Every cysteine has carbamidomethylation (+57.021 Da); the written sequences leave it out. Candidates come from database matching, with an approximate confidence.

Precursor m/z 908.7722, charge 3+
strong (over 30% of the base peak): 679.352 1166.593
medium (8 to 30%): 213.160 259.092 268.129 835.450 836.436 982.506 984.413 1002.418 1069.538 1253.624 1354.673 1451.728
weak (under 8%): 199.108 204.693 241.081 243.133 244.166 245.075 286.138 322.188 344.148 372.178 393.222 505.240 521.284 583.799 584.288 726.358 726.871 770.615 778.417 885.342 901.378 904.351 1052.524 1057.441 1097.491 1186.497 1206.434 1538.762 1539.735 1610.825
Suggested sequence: VIEEDEADTIASPTSPSFGVSAQAFR (very strong)
Error: +0.8 ppm
Backbone bonds with an ion: 16 of 25
Fragment annotation: {"y(11)": 1166.593, "y(6)": 679.352, "y(8)": 835.450, "y(14)": 1451.728, "y(12)": 1253.624, "y(9)": 982.506, "b(9)-H2O": 984.413, "b(9)": 1002.418, "y(10)": 1069.538, "internal SPT-H2O": 268.129, "y(13)": 1354.673, "internal EE": 259.092, "b(2)": 213.160, "internal IE": 243.133, "y(15)": 1538.762, "y(7)": 778.417, "internal IEE": 372.178, "y(11)(2+)": 583.799, "internal ED": 245.075, "y(14)(2+)": 726.358, "y(3)": 393.222, "internal SPT": 286.138, "b(8)": 901.378, "internal PT": 199.108, "y(4)": 521.284, "b(10)-H2O": 1097.491, "y(10)-NH3": 1052.524, "y(2)": 322.188, "internal EE-H2O": 241.081}

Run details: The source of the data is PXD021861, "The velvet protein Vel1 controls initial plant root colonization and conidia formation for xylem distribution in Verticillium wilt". The sample was sourced from Verticillium dahliae JR2. The sample: strain: JR2; material: mycelium; medium: potato dextrose medium; time: 72 h growth; extract: GFP-Trap affinity pull-down. Digestion of the proteins employed trypsin. The mass spectrometer was Q Exactive HF. Processing: isotope clusters collapsed and converted to charge 1; other peaks left as measured.